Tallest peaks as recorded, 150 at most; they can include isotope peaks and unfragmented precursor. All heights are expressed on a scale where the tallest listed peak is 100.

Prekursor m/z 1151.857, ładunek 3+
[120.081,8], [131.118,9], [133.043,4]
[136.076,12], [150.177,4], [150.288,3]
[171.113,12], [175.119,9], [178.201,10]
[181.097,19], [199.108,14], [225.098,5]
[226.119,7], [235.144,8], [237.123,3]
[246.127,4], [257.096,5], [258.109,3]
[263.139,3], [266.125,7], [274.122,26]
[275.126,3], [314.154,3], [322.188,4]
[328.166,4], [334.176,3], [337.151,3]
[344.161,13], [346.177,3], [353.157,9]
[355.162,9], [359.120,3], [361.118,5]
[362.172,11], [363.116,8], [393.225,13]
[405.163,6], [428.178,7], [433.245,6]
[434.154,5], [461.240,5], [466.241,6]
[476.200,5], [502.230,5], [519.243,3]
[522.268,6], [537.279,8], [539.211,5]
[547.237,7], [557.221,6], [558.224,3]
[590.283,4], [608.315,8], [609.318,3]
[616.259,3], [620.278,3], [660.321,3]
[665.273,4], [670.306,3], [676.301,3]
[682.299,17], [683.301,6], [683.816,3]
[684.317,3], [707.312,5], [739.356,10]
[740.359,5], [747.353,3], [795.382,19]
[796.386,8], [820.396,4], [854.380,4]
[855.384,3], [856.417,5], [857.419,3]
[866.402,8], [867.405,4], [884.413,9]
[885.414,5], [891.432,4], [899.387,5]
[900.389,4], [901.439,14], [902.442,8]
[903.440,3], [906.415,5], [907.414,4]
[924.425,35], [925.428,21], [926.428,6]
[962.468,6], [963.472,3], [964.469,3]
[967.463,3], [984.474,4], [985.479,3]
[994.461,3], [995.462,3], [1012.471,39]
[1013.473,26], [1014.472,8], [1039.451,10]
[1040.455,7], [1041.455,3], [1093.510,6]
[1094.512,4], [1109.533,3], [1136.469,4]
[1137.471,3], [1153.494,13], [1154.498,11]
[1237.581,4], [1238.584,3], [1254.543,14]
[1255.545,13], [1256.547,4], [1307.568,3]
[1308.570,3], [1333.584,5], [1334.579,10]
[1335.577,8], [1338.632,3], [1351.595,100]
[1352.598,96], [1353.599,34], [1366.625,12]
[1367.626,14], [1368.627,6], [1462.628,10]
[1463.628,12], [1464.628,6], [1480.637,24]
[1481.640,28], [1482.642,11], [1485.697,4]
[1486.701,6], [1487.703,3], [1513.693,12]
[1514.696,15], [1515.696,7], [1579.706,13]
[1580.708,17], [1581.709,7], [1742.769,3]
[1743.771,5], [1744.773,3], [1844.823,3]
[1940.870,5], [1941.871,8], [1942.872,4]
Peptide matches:
1. LC(cam)MAALSHQPQEFPTYVEPTNDEIC(cam)EAFR, probability 0.99
Formula: C150H225N39O49S3
Share of listed intensity explained: 87%
Bond coverage: 26 of 28
Protein match: Vitamin D-binding protein (Gc, P21614)
Residues: 121-149
Order not shown by the fragments: L1-C2, P14-T15
Peak identities:
m/z 1351.595: y11
m/z 1352.598: y11 13C
m/z 1012.471: b9
m/z 924.425: y7
m/z 1353.599: y11 13C2
m/z 1481.640: y12 13C
m/z 1013.473: b9 13C
m/z 274.122: b2
m/z 1480.637: y12
m/z 925.428: y7 13C
m/z 181.097: int PT-H2O
m/z 795.382: y6
m/z 1580.708: y13 13C
m/z 682.299: y5
m/z 1514.696: b13 13C
m/z 1254.543: y10
m/z 199.108: int PT
m/z 1367.626: b12 13C
m/z 393.225: y3
m/z 344.161: int PTY-H2O
m/z 1153.494: y9
m/z 1255.545: y10 13C
m/z 1579.706: y13
m/z 136.076: immonium Y
m/z 1366.625: b12
m/z 171.113: int PT-CO
m/z 1513.693: b13
m/z 1463.628: y12-H2O 13C
m/z 1482.642: y12 13C2
m/z 362.172: int PTY
m/z 1154.498: y9 13C
m/z 1039.451: y8
m/z 1462.628: y12-H2O
m/z 1334.579: y11-NH3
m/z 353.157: int SHQ
m/z 175.119: y1
m/z 355.162: int PQE
m/z 884.413: b8
m/z 796.386: y6 13C
m/z 1014.472: b9 13C2
m/z 363.116: int C(cam)MA
m/z 235.144: int YV-CO
m/z 120.081: immonium F
m/z 1941.871: y16 13C
m/z 866.402: b8-H2O
m/z 1335.577: y11-NH3 13C
m/z 428.178: int PTND
m/z 547.237: b5
m/z 1515.696: b13 13C2
m/z 1040.455: y8 13C
m/z 226.119: int QP
m/z 1581.709: y13 13C2
m/z 266.125: int HQ
m/z 557.221: int PTNDE
m/z 522.268: y4
m/z 1368.627: b12 13C2
m/z 683.301: y5 13C
m/z 1486.701: a13 13C
m/z 926.428: y7 13C2
m/z 466.241: int LSHQ
m/z 405.163: b3
m/z 1464.628: y12-H2O 13C2
m/z 434.154: int C(cam)MAA
m/z 225.098: int SH
m/z 361.118: int C(cam)EA
m/z 502.230: int PQEF
m/z 906.415: y7-H2O
m/z 1333.584: y11-H2O
m/z 1940.870: y16
m/z 476.200: b4
m/z 885.414: b8 13C
m/z 461.240: int PTYV
m/z 856.417: a8
m/z 1743.771: y14 13C
m/z 1485.697: a13
m/z 1256.547: y10 13C2
m/z 1942.872: y16 13C2
m/z 590.283: int PTYVE
m/z 1136.469: y9-NH3
m/z 867.405: b8-H2O 13C
m/z 322.188: y2
m/z 328.166: int FPT-H2O
m/z 133.043: immonium C(cam)
m/z 665.273: y5-NH3
m/z 246.127: a2
m/z 907.414: y7-H2O 13C
m/z 984.474: a9
m/z 1237.581: b11
m/z 337.151: int PQE-H2O
m/z 660.321: b6
m/z 1109.533: b10
m/z 519.243: a5
m/z 683.816: b12^2
m/z 1487.703: a13 13C2
m/z 670.306: int PTNDEI
m/z 676.301: y11^2
m/z 1742.769: y14
m/z 857.419: a8 13C
m/z 1744.773: y14 13C2
m/z 263.139: int YV
m/z 1238.584: b11 13C
m/z 994.461: b9-H2O
m/z 684.317: b12^2 13C
m/z 346.177: int FPT
m/z 359.120: int NDE
m/z 1137.471: y9-NH3 13C
m/z 258.109: int QE
m/z 275.126: b2 13C
m/z 1338.632: a12
m/z 747.353: b7
m/z 1041.455: y8 13C2
m/z 558.224: int PTNDE 13C
m/z 985.479: a9 13C
m/z 995.462: b9-H2O 13C

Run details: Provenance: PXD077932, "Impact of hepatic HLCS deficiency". Source organism: Mus musculus. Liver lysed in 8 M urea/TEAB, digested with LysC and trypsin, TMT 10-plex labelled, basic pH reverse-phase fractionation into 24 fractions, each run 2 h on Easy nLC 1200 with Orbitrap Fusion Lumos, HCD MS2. Sample details: run type: fraction series; material: liver; genotype: Hlcs floxed; time: 24 h fasted; tmt mix: eGFP-injected control and iCre-injected Hlcs liver knockout; fraction: 19. Digested with trypsin. Precursors were fragmented using HCD; instrument: Orbitrap Fusion Lumos.